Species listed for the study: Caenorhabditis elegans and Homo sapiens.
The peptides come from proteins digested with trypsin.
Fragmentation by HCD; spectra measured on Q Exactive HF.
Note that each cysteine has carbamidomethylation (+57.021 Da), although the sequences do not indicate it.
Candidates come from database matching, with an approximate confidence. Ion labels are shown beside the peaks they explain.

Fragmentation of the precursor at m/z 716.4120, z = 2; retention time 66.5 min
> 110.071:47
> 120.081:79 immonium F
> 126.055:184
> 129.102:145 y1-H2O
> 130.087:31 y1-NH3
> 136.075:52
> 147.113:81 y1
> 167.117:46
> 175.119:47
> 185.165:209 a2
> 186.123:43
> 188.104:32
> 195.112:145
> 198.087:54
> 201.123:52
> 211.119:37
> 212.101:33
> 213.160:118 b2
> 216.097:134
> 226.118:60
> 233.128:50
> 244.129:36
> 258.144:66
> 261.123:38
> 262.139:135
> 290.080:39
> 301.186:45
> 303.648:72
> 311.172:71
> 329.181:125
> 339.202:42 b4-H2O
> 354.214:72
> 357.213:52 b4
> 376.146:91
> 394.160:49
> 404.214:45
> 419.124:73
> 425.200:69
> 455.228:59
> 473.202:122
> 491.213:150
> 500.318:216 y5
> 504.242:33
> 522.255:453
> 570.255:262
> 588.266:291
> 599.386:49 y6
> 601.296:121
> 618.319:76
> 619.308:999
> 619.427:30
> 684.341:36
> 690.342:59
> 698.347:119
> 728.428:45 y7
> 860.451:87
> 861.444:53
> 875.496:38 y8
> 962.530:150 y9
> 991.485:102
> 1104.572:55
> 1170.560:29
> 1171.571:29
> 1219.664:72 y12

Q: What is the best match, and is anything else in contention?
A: VLSGISFEVPAGKK (confident)
Apparently also in the isolation window: NTLIMGLGTQGAEK/2 at m/z 716.88, with b2 216.10, b3 329.18, y4 404.21, y7 690.34, y9 860.45, y10 991.49, y11 1104.57